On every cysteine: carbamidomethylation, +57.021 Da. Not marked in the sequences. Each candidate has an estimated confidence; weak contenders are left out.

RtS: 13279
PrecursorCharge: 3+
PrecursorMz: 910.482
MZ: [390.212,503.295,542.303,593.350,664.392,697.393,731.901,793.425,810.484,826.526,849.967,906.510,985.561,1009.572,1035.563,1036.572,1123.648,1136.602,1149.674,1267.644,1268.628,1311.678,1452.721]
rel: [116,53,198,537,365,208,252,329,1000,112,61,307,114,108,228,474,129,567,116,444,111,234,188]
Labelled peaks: y5 = 593.350, y6 +A = 664.392, y7 +E = 793.425, y8 +L = 906.510, y9 +E = 1035.563, y10 +T = 1136.602, y11 +M = 1267.644, y13 +NA = 1452.721, b7 = 697.393, b8 +L = 810.484, b10 +PE = 1036.572, b11 +L = 1149.674, b14²⁺ +QNA = 731.901
Leading candidate: LRDALGALPELQNAMTELEAPHLAR [near certain]
Modified residues: none; Elemental formula: C118H197N35O37S; Matched intensity: 80%; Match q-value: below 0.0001; Protein match: DNA mismatch repair protein MutS (mutS, Q88ME7); Protein positions: 367-391; Species: Pseudomonas putida; Observed mass: 2728.424 Da; Order not fixed by the main ion series: L1-A7, P9-E10, N13-A14, P21-R25

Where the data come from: The sample was obtained from Pseudomonas putida KT2440. Cleavage enzyme: trypsin. The peptides were measured on LTQ Orbitrap XL.